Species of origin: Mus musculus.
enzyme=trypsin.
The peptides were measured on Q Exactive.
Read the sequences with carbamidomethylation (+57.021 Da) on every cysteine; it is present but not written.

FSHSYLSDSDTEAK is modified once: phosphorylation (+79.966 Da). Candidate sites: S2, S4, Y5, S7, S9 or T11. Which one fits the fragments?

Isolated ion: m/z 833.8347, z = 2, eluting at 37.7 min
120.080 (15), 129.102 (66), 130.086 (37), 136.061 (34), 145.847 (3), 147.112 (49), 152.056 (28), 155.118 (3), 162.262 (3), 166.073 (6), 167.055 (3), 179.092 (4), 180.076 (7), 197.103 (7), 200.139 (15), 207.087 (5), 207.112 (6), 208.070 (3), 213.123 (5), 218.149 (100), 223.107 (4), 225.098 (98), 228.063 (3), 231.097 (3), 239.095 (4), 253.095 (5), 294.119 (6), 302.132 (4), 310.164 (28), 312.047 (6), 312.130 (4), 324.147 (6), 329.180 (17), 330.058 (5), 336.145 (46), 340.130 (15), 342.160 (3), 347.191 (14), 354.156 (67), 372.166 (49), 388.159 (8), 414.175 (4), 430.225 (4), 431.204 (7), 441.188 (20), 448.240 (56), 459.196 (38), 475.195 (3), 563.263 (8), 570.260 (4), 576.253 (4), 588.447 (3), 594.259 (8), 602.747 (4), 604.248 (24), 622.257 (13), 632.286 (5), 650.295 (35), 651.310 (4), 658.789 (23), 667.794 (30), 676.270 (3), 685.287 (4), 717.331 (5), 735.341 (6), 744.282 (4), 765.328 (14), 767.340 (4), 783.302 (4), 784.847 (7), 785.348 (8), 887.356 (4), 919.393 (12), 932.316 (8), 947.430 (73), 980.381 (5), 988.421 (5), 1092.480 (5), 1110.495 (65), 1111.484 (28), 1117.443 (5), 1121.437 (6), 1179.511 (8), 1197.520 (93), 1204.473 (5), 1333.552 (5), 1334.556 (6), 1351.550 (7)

S7 accounts for b5 at 622.257, b6 at 735.341 and y8 at 932.316, which Y5 cannot do. Modification at S7 explains y6 at 650.295 and y7 at 765.328; modification at S9 does not. A fit to b4 at 459.196, b5 at 622.257 and y8 at 932.316 is obtained with S7 and not with S4. The answer is S7, corresponding to FSHSYLS[Phospho]DSDTEAK.

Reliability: 99%
Annotated peaks: 147.112 [y1], 218.149 [y2], 347.191 [y3], 448.240 [y4], 563.263 [y5], 650.295 [y6], 765.328 [y7], 932.316 [y8], 372.166 [b3], 459.196 [b4], 622.257 [b5], 735.341 [b6], 129.102 [y1-H2O], 130.086 [y1-NH3], 200.139 [y2-H2O], 329.180 [y3-H2O], 430.225 [y4-H2O], 632.286 [y6-H2O], 947.430 [y9-H3PO4], 1110.495 [y10-H3PO4], 1197.520 [y11-H3PO4], 667.794 [y12-H3PO4²⁺], 354.156 [b3-H2O], 441.188 [b4-H2O], 604.248 [b5-H2O], 717.331 [b6-H2O], 919.393 [b8-H3PO4], 1121.437 [b10-H3PO4], 1351.550 [b12-H3PO4], 676.270 [b12-H3PO4²⁺], 207.112 [a2], 431.204 [a4], 784.847 [parent-H3PO4²⁺], 197.103 [int SH-CO], 207.087 [int SH-H2O], 225.098 [int SH], 231.097 [int TE], 294.119 [int SHS-H2O], 302.132 [int TEA], 312.130 [int SHS], 388.159 [int HSY], 475.195 [int SHSY], 120.080 [imm(F)], 785.348 [parent-H3PO4²⁺ isotope]